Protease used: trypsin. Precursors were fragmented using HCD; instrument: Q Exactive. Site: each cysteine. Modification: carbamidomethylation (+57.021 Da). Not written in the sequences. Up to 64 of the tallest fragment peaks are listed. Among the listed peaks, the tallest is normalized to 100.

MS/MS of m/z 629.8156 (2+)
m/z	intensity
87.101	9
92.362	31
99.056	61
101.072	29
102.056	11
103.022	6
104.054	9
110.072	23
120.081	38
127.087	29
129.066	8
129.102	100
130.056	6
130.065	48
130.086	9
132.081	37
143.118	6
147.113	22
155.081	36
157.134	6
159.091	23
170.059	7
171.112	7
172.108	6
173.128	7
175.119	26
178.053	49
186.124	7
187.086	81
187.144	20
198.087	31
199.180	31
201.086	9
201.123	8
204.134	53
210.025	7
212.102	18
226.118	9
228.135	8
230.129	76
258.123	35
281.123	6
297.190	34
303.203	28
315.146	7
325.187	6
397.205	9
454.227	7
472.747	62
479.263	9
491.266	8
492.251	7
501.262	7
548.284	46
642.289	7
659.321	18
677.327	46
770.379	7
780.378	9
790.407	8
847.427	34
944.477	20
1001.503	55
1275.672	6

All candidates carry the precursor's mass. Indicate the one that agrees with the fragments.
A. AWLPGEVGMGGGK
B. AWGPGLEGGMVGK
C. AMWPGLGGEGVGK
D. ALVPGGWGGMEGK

Result: B, AWGPGLEGGMVGK.

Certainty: very strong, 99%
Interpreted peaks: {"102.06": "imm. E", "104.05": "imm. M", "129.10": "y1-H2O", "130.09": "y1-NH3", "147.11": "y1", "159.09": "imm. W", "186.12": "y2-H2O", "204.13": "y2", "212.10": "internal GPG", "230.13": "a2", "258.12": "b2", "303.20": "y3", "315.15": "b3", "325.19": "internal GPGL", "397.21": "internal PGLE", "454.23": "internal PGLEG", "472.75": "y10^2+", "491.27": "y5", "492.25": "y11-H2O^2+", "501.26": "y11^2+", "548.28": "y6", "659.32": "y7-H2O", "677.33": "y7", "790.41": "y8", "847.43": "y9", "944.48": "y10", "1001.50": "y11"}